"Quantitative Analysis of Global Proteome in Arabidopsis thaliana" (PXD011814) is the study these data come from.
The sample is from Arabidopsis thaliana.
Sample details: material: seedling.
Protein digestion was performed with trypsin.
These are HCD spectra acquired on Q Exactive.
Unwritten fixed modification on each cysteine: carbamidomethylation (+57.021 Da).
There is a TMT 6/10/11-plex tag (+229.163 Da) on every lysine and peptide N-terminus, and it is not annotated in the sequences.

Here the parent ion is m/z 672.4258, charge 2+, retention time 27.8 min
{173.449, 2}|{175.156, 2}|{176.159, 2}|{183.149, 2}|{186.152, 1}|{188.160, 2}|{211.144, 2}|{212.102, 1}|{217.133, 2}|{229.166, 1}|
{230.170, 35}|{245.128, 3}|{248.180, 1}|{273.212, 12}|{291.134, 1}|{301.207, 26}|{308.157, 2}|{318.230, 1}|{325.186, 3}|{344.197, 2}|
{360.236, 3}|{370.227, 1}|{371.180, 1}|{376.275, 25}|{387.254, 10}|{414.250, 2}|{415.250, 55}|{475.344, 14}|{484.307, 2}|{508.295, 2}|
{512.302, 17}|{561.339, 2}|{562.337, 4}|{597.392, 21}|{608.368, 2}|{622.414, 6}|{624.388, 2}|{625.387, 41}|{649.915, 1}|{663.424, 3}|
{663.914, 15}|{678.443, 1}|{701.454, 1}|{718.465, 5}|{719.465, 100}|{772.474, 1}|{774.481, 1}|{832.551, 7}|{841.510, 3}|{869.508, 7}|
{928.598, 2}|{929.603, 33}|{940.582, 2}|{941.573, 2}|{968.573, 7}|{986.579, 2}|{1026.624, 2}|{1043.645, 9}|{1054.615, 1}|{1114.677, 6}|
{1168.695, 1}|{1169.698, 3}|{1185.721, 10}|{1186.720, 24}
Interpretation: ANPLPFVK
Probability correct: 0.99
Error: -0.6 ppm
Intensity explained: 84%
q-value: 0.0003
Precursor neutral mass: 1342.837 Da
Residues the ladder does not order: none
Marked peaks:
internal-PL-CO	183.149
internal-PL	211.144
internal-NP	212.102
internal-PF-CO	217.133
cleaved tag	230.170
internal-PF	245.128
a1	273.212
b1	301.207
internal-NPL	325.186
internal-PFV	344.197
y4²⁺	360.236
y1	376.275
a2	387.254
b2	415.250
y2	475.344
a3	484.307
b3	512.302
a4	597.392
y3	622.414
b4	625.387
p-H2O²⁺	663.424
p-NH3²⁺	663.914
y4-H2O	701.454
y4	719.465
y5	832.551
a6	841.510
b6	869.508
y6	929.603
a7	940.582
b7	968.573
y7-NH3	1026.624
y7	1043.645